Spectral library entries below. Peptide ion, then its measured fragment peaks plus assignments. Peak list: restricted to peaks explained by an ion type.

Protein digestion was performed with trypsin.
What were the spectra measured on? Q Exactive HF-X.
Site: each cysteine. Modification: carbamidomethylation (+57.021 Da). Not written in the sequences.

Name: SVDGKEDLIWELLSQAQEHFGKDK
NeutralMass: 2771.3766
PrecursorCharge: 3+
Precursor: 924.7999
x: [101.071, 102.055, 110.071, 120.081, 129.102, 130.086, 147.113, 159.092, 159.113, 173.128, 187.108, 201.123, 216.098, 316.129, 447.256, 636.808, 637.810, 731.384, 844.403, 860.428, 957.488, 1059.520, 1143.568, 1272.612, 1274.612, 1387.696]
relInt: [17, 15, 33, 73, 100, 14, 22, 37, 47, 29, 23, 17, 10, 15, 11, 9, 10, 12, 13, 9, 32, 16, 11, 11, 31, 11]
ann: ["imm. Q", "imm. E", "imm. H", "imm. F", "y1-H2O+", "y1-NH3+", "y1+", "imm. W", "a2+", "internal LS-CO", "b2+", "internal LS", "internal SQ", "internal WE", "y4+", "b11++", "y11++", "y6+", "b8+", "y7+", "b9+", "y9+", "b10+", "b11+", "y11+", "y12+"]
Reliability: high